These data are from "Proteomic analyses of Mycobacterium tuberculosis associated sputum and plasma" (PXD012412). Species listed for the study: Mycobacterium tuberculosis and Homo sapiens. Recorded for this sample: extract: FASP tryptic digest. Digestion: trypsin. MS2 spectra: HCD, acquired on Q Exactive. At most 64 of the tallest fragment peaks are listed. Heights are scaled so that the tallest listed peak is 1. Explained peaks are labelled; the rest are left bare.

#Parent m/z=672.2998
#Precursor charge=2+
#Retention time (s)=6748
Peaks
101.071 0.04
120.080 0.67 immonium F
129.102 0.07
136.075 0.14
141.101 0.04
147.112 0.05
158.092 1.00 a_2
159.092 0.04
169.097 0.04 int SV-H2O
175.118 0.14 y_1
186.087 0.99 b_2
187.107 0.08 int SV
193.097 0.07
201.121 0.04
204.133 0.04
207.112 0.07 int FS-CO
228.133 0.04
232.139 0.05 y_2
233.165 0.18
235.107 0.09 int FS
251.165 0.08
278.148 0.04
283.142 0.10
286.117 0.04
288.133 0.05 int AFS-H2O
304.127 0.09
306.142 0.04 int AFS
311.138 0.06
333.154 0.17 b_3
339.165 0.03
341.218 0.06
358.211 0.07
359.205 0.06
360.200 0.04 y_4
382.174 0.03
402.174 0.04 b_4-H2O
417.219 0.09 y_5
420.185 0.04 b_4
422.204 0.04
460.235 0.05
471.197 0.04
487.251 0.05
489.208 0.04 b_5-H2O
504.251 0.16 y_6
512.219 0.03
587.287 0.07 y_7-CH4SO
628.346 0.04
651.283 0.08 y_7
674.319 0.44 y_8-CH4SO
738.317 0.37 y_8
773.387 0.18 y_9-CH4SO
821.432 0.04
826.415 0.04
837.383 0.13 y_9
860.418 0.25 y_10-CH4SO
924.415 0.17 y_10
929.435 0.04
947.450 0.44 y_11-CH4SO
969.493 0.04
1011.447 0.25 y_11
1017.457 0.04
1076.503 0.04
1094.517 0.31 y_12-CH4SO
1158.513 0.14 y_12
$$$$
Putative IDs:
1. (cam)-GAFSSVSM(ox)SGGAGR - 70%
2. something else - 30%
Precursor neutral mass: 1342.585 Da